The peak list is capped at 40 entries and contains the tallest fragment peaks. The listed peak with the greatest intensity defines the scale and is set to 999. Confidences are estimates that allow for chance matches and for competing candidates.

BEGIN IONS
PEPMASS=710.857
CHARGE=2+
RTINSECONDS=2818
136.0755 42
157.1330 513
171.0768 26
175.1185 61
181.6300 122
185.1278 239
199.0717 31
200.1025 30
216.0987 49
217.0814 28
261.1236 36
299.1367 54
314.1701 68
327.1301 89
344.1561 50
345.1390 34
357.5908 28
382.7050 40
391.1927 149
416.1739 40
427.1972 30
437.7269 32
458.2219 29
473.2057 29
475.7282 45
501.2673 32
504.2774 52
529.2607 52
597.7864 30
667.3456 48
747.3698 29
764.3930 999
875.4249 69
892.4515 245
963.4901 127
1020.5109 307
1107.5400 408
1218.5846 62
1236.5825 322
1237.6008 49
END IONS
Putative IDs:
1. AIESGAQPYISER (99%)
Mods: none; Molecular formula: C61H97N17O22; Explained intensity: 86%; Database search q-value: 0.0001; Termini: one end was not made by the enzyme; Order not shown by the fragments: A1-I2, S11-E12
Annotation:
m/z 764.3930: y6+
m/z 157.1330: a2+
m/z 1107.5400: y10+
m/z 1236.5825: y11+
m/z 1020.5109: y9+
m/z 892.4515: y7+
m/z 185.1278: b2+
m/z 391.1927: y3+
m/z 963.4901: y8+
m/z 875.4249: y7-NH3+
m/z 314.1701: b3+
m/z 175.1185: y1+
m/z 504.2774: y4+
m/z 529.2607: b6+
m/z 344.1561: internal-SGAQ
m/z 216.0987: internal-SGA
m/z 667.3456: y5+
m/z 136.0755: immonium Y
m/z 261.1236: internal-PY
m/z 345.1390: internal-ESGA
m/z 437.7269: y7-H2O++
m/z 501.2673: a6+
m/z 199.0717: internal-ES-H2O
m/z 200.1025: internal-AQ
m/z 747.3698: y6-NH3+
m/z 458.2219: b5+
m/z 217.0814: internal-ES

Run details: organism=Arabidopsis thaliana. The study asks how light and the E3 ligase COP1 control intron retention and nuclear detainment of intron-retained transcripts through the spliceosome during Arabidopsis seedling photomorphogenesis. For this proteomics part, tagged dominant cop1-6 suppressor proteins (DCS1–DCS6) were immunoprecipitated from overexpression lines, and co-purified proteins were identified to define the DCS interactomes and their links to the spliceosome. Sample conditions: genotype: DCS1 overexpression (YFP tag); treatment: immunoprecipitation bait DCS1 (YFP tag). Proteins were cut into peptides with trypsin. The peptide ions were fragmented by HCD; the mass spectrometer was Orbitrap Fusion.